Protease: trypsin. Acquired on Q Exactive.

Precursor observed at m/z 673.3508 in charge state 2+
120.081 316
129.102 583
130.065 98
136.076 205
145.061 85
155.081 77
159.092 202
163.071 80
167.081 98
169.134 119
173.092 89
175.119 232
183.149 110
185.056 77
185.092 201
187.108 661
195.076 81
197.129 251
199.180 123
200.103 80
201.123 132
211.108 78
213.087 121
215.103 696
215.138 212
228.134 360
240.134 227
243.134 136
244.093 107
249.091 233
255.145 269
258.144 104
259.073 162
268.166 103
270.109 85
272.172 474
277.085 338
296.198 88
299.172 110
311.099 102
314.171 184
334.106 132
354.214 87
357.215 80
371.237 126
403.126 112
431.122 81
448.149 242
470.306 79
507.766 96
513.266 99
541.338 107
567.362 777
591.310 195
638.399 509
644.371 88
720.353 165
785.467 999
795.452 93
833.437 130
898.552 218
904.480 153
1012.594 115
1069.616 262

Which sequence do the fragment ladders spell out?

Neutral mass 1344.687 Da (precursor m/z 673.3508, 2+).

From a start of water plus a proton (19.018), the y ions read from the C-terminal end:
y1 175.119: +156.101 = R
y2 272.172: +97.053 = P
y3 371.237: +99.065 = V
y4 470.306: +99.069 = V
y5 567.362: +97.056 = P
y6 638.399: +71.037 = A
y7 785.467: +147.068 = F
y8 898.552: +113.085 = L/I
y9 1012.594: +114.042 = N
y10 1069.616: +57.022 = G
Remainder from the last y ion to MH+: 276.08 = a gap consistent with E + M(+15.99)

b ladder, starting at 1.007 for a proton, read from the N-terminus:
b2 277.085: +276.078 = a gap consistent with E + M(+15.99)
b3 334.106: +57.021 = G
b4 448.149: +114.043 = N

From these steps alone: {276.078}GNLFAPVVPR. L is written for L/I.

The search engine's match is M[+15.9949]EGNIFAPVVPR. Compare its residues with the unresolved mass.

Gap 276.078 -> M[+15.9949]E (276.078)
The peptide's calculated mass is 1344.686 Da.

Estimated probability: 99%
Peak identities: 785.467 -> y7+, 567.362 -> y5+, 638.399 -> y6+, 272.172 -> y2+, 228.134 -> int NI, 277.085 -> b2+, 120.081 -> F immonium, 255.145 -> y2-NH3+, 1069.616 -> y10+, 197.129 -> int PV, 448.149 -> b4+, 249.091 -> a2+, 175.119 -> y1+, 898.552 -> y8+, 259.073 -> b2-H2O+, 334.106 -> b3+, 371.237 -> y3+, 213.087 -> b2-CH4SO+, 169.134 -> int PV-CO, 1012.594 -> y9+, 268.166 -> int APV, 296.198 -> int PVV, 354.214 -> y3-NH3+, 270.109 -> b3-CH4SO+, 431.122 -> b4-NH3+, 470.306 -> y4+